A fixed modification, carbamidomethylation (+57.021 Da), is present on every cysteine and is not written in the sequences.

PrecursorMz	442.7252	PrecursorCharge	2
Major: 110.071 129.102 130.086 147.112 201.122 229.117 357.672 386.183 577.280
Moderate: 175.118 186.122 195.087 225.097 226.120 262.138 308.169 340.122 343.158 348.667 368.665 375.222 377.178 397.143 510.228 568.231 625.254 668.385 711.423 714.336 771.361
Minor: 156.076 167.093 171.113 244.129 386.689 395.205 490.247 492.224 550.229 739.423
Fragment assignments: Imm-H = 110.071; y(1)-H2O = 129.102; y(1)-NH3 = 130.086; y(1) = 147.112; int GH-CO = 167.093; b(2) = 171.113; int GH = 195.087; int DL-CO = 201.122; int HS = 225.097; int DL = 229.117; y(2)-H2O = 244.129; y(2) = 262.138; b(3) = 308.169; int HSD = 340.122; y(6)-H2O 2+ = 348.667; y(6) 2+ = 357.672; y(3) = 375.222; y(7)-H2O 2+ = 377.178; y(7) 2+ = 386.183; b(4) = 395.205; int GHSD = 397.143; y(4) = 490.247; b(5) = 510.228; y(5) = 577.280; y(6) = 714.336; y(7) = 771.361
ID: LGHSDLDK
Est. probability: 0.99
Mods: none
Formula: C37H61N11O14
Calculated monoisotopic mass: 883.4399 Da
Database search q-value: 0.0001
Order not fixed by the main ion series: none

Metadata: The sample was digested using trypsin. Measured on Orbitrap Exploris 480 (HCD).